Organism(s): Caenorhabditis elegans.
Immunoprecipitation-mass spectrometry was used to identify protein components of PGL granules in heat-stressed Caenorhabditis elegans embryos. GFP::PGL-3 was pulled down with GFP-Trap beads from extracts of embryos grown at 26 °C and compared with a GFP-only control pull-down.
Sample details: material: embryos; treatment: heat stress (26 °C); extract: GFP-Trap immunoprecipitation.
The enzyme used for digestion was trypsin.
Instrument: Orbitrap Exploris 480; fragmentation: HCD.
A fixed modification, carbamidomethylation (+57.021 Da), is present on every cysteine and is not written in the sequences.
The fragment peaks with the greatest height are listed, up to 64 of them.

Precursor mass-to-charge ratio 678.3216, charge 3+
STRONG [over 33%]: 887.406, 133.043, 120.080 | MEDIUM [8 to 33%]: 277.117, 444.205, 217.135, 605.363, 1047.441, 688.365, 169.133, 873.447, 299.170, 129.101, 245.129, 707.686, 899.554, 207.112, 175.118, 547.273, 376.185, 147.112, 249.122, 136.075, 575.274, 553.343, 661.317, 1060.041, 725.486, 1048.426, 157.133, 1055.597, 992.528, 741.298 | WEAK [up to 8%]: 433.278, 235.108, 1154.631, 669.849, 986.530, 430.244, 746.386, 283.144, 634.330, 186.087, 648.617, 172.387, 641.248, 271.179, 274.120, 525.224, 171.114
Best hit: FEVAQIANLCPENAEEAK [90%]
Modified residues: only the fixed ones | Chemical formula: C87H137N23O31S | Calculated mass: 2031.9572 Da | Explained intensity: 59% | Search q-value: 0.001 | From protein: RNA polymerase Rpb4/RPC9 core domain-containing protein (rpb-4, O02092) | Species: Caenorhabditis elegans | Measured neutral mass: 2031.943 Da | Stretches of unproven order: F1-E2, A4-Q5, A7-N8, P11-E12, A14-A17
Annotated peaks: immonium F 120.08, y1-H2O 129.10, immonium C(cam) 133.04, y1 147.11, int. VA 171.11, int. AN 186.09, a2 249.12, int. LC 274.12, b2 277.12, int. VAQ 299.17, b3 376.19, y8^2+ 444.21, y5 547.27, b5 575.27, y6 661.32, b6 688.37, b8 873.45, y8 887.41, b9 986.53, y9 1047.44